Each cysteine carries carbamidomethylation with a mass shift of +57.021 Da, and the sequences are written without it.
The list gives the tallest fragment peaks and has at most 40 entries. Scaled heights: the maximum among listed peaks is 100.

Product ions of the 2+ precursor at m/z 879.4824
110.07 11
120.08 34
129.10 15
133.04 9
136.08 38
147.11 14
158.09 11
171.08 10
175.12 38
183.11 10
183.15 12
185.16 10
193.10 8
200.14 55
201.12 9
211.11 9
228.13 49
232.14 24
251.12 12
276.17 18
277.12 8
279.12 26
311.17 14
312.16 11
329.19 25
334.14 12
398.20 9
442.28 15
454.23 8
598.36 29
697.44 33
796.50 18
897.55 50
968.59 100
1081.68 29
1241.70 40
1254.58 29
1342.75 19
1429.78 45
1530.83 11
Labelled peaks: imm C(cam) 133.04, y1-17 158.09, y1 175.12, int. TV-18 183.11, a2 200.14, int. TV 201.12, b2-17 211.11, b2 228.13, b3-18 311.17, b4-18 398.20, y4 442.28, y6 598.36, y7 697.44, y8 796.50, y9 897.55, y10 968.59, y11 1081.68, y12 1241.70, y13 1342.75, b14 1429.78, y15 1530.83
Hits:
  NLTSTCIATVVGVLGPR - 0.99
Molecular formula: C75H132N22O24S | Mass error: -0.2 ppm | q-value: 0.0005 | Neutral mass: 1756.950 Da | Order taken from the database: N1-L2, T3-S4, G12-V13, G15-P16

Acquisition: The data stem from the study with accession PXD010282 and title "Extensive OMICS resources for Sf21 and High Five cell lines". The study covers Spodoptera frugiperda and Trichoplusia ni. The sample: strain: Sf21; material: cells; extract: tryptic peptides, high pH reversed-phase prefractionated; method: MaxQuant Andromeda peak list, HCD FTMS. Enzyme used for proteolysis: trypsin. Processing: isotope clusters collapsed and converted to charge 1; other peaks left as measured.